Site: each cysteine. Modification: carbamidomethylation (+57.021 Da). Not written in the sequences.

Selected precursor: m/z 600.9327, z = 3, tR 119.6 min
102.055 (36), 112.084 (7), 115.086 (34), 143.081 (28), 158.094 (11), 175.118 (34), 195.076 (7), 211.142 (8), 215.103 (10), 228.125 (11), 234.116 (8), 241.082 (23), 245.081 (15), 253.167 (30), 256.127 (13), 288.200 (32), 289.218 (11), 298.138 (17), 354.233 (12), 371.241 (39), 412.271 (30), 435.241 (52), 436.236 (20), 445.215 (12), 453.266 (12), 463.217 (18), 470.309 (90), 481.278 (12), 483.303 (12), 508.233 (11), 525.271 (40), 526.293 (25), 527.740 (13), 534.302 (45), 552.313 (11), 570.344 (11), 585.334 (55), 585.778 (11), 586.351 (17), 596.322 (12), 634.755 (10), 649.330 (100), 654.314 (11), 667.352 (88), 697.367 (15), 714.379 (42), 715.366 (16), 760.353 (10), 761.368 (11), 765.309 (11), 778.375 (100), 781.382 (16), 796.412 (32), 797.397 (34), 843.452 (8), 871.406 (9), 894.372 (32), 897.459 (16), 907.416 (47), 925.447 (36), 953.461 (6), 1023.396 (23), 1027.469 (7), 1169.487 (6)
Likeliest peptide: AALRAS(ph)DEEEDVM(ox)LR
Chance of being right: 99%
Could also be: nothing close
Modified residues: phosphorylation on S6 and oxidation on M13 | Precursor mass error: +0.1 ppm | Cleavages seen: 10 of 14 | Observed mass: 1799.776 Da | Residues whose order the peaks leave open: L3-R4, S6-E8
Fragment annotation:
* 649.330 = y(5)
* 778.375 = y(6)
* 470.309 = y(4)-CH4SO
* 667.352 = b(7)-H3PO4
* 585.334 = y(5)-CH4SO
* 435.241 = y(3)
* 907.416 = y(7)
* 534.302 = y(4)
* 714.379 = y(6)-CH4SO
* 371.241 = y(3)-CH4SO
* 925.447 = b(9)-H3PO4
* 102.055 = Imm-E
* 115.086 = a(2)
* 175.118 = y(1)
* 288.200 = y(2)
* 894.372 = b(8)
* 412.271 = b(4)
* 143.081 = b(2)
* 1023.396 = b(9)
* 463.217 = b(9)-H3PO4++
* 527.740 = b(10)-H3PO4++
* 445.215 = y(7)-H2O++
* 483.303 = b(5)
* 158.094 = y(1)-NH3
* 215.103 = int(DV)
* 760.353 = y(6)-H2O
* 1169.487 = b(11)-H3PO4

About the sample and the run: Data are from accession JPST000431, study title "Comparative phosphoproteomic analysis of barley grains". Sample conditions: organism: Hordeum vulgare; material: seed embryo; extract: phosphopeptide enrichment (HAMMOC). Protease used: trypsin. Note that the instrument was TripleTOF 5600.